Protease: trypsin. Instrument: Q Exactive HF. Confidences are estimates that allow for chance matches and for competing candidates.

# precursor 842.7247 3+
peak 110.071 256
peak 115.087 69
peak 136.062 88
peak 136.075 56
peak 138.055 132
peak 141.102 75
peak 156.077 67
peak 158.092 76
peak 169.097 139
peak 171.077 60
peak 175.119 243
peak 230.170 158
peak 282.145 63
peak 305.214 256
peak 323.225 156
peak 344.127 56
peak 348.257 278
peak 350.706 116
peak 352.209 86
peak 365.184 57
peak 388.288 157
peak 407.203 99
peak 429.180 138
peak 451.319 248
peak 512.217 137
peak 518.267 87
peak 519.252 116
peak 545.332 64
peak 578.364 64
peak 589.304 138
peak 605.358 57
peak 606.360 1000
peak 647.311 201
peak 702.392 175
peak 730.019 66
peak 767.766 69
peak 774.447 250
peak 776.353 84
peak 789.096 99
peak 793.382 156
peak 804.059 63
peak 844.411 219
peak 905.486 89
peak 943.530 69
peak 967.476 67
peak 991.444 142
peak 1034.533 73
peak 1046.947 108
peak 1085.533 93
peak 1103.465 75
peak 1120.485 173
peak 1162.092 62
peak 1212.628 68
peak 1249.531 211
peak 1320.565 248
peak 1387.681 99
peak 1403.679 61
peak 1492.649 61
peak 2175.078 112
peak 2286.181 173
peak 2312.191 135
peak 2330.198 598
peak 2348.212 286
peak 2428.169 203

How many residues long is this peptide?
It contains 19 residues.

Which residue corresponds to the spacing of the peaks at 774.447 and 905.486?
A difference of 131.039 is observed; it matches methionine (M), residue mass 131.040.

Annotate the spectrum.
175.119 y1 +R, 519.252 y4 +SQE, 647.311 y5 +Q, 776.353 y6 +E, 991.444 y8 +NT, 1120.485 y9 +E, 1249.531 y10 +E, 1320.565 y11 +A, 1492.649 y13 +TA, 606.360 b2 +[Acetyl]-MK[TMTpro], 352.209 b3(2+) +P, 774.447 b4 +A, 905.486 b5 +M, 1034.533 b6 +E, 158.092 y1-17, 1103.465 y9-17, 578.364 a2, 429.180 internal PAME, 305.214 intact tag

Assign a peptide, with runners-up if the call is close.
[Acetyl]-MK[TMTpro]PAMETAAEENTEQSQER
P(correct): 0.90
Lower-ranked matches: -

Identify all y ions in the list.
y1, y4, y5, y6, y8, y9, y10, y11 and y13.

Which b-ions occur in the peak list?
b2, b3, b4, b5 and b6.

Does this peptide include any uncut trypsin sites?
None present.

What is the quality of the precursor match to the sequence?
The m/z should be 842.7306 in theory, so the error is -7.0 ppm.